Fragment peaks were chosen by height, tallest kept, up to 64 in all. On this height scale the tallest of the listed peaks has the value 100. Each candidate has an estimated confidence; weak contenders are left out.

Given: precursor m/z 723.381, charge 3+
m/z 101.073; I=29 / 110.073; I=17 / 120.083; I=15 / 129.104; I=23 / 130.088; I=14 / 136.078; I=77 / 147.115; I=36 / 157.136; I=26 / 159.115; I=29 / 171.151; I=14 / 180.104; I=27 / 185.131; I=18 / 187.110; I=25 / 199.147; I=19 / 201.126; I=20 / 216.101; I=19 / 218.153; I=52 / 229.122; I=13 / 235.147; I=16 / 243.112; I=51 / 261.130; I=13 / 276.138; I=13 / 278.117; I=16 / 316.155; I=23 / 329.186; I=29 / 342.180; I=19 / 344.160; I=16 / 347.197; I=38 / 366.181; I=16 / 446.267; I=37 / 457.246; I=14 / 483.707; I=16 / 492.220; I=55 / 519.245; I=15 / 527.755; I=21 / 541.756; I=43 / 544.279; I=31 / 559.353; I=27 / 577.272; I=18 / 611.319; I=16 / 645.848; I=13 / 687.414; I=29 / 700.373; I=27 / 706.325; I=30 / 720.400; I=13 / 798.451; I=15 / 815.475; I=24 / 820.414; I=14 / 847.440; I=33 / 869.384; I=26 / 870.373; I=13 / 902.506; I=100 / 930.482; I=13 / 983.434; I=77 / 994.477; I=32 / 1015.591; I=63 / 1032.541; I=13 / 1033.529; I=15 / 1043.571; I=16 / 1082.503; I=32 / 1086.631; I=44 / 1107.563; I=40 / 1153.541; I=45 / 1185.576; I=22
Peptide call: LDHPDQYNVVLSQQLAEAK (high, 99%)
Molecular formula: C95H150N26O32; Monoisotopic mass: 2167.0909 Da; Share of listed intensity explained: 41%; Backbone bonds with an ion: 9 of 18; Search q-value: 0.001; Protein: Nicotinate phosphoribosyltransferase (pncB, A0A9Q3SXI5); Location: 417-435
Ions assigned: 147.115 -> y1, 218.153 -> y2, 347.197 -> y3, 1086.631 -> y10, 229.122 -> b2, 366.181 -> b3, 706.325 -> b6, 869.384 -> b7, 983.434 -> b8, 492.220 -> b8^2, 1082.503 -> b9, 541.756 -> b9^2, 129.104 -> y1-H2O, 130.088 -> y1-NH3, 329.186 -> y3-H2O, 483.707 -> b8-NH3^2, 201.126 -> a2, 344.160 -> internal SQQ, 457.246 -> internal LSQQ, 101.073 -> imm(Q), 110.073 -> imm(H), 136.078 -> imm(Y)

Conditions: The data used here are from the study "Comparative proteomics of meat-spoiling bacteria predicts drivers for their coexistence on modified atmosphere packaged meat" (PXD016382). Sample conditions: material: bacterial cells; medium: meat simulation medium; time: exponential growth phase. Enzyme used for proteolysis: trypsin. Fragmentation by HCD; spectra measured on Q Exactive HF-X.